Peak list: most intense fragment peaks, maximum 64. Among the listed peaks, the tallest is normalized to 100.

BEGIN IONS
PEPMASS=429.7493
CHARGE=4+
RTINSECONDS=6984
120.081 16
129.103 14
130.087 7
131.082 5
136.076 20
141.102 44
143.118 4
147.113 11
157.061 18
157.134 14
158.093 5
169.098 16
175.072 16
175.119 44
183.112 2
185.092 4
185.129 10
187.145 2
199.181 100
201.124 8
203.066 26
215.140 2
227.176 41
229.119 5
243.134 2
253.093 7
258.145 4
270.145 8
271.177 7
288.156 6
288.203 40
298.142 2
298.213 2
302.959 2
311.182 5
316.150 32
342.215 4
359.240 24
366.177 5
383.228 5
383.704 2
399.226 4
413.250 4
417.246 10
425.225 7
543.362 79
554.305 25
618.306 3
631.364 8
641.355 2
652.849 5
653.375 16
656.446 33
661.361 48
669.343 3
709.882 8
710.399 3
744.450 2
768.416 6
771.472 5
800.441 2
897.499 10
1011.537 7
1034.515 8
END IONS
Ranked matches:
1. LLAPPGRNPFVHELR, 0.99
Precursor error: +2.9 ppm | Bonds covered: 11 of 14 | Source protein: Lysophosphatidylcholine acyltransferase 1 (LPCAT1, Q8NF37) | Residues the ladder does not order: P5-R7
Fragment ions:
ion	m/z
y1	175.119
y2	288.203
y3	417.246
y4	554.305
y5	653.375
y6	800.441
y7	897.499
y8	1011.537
y11++	661.361
y12++	709.882
b2	227.176
b3	298.213
y1-NH3	158.093
y2-NH3	271.177
y11-NH3++	652.849
a2	199.181
internal AP-CO	141.102
internal LA-CO	157.134
internal AP	169.098
internal LA	185.129
internal EL-CO	215.140
internal EL	243.134
internal PGR	311.182
internal VHE	366.177
internal PGRN	425.225
internal PGRNPF	669.343
immonium F	120.081

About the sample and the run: This one is from Homo sapiens. The sample: material: cell line; strain: COV318. The peptides come from proteins digested with trypsin. Precursors were fragmented using HCD.